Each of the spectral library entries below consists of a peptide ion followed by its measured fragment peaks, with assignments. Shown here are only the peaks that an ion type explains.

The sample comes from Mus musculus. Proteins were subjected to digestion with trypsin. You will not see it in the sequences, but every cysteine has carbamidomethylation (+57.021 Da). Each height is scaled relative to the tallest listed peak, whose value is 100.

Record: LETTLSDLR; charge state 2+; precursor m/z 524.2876
102.055	11	E immonium
175.119	34	y1
215.139	66	a2
243.133	40	b2
288.203	76	y2
490.261	25	y4
603.342	27	y5
704.394	30	y6
805.439	100	y7
934.489	20	y8
Certainty: very strong, 99%

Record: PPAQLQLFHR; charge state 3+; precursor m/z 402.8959
101.071	11	Q immonium
110.071	9	H immonium
120.081	100	F immonium
158.092	3	y1-NH3
175.119	30	y1
266.150	5	b3
297.155	9	PAQ internal
312.178	14	y2
366.211	4	a4
394.207	31	b4
459.245	27	y3
479.299	8	a5
507.293	13	b5
555.310	4	y9 2+
572.330	24	y4
635.351	8	b6
683.361	8	y5-NH3
700.390	7	y5
813.466	7	y6
924.501	3	y7-NH3
Certainty: very strong, 99%

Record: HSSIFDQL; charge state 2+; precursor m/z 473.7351
101.071	15	Q immonium
110.072	49	H immonium
120.081	100	F immonium
132.102	29	y1
173.128	8	SI-CO internal
201.123	11	SI internal
225.098	33	b2
242.150	12	y2-H2O
243.134	24	y2-NH3
244.093	9	DQ internal
263.102	18	FD internal
294.116	10	b3-H2O
312.127	14	b3
358.161	13	y3-NH3
397.219	10	a4
407.203	32	b4-H2O
425.213	57	b4
544.286	12	a5
554.271	8	b5-H2O
572.283	31	b5
669.299	7	b6-H2O
687.309	26	b6
815.368	8	b7
Certainty: very strong, 99%

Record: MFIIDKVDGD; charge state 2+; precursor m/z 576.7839
104.053	23	M immonium
120.081	34	F immonium
191.065	5	y2
199.180	11	II-CO internal
227.175	5	II internal
233.165	9	FI-CO internal
244.129	18	DK internal
251.121	100	a2
261.160	5	FI internal
279.116	49	b2
342.203	5	IID internal
343.197	9	DKV internal
357.213	12	IDK internal
392.200	8	b3
456.282	13	IDKV internal
458.224	7	DKVD internal
470.297	5	IIDK internal
533.254	11	y5
648.283	24	y6
743.360	4	y7-H2O
761.367	32	y7
874.451	21	y8
1021.516	5	y9
Certainty: very strong, 99%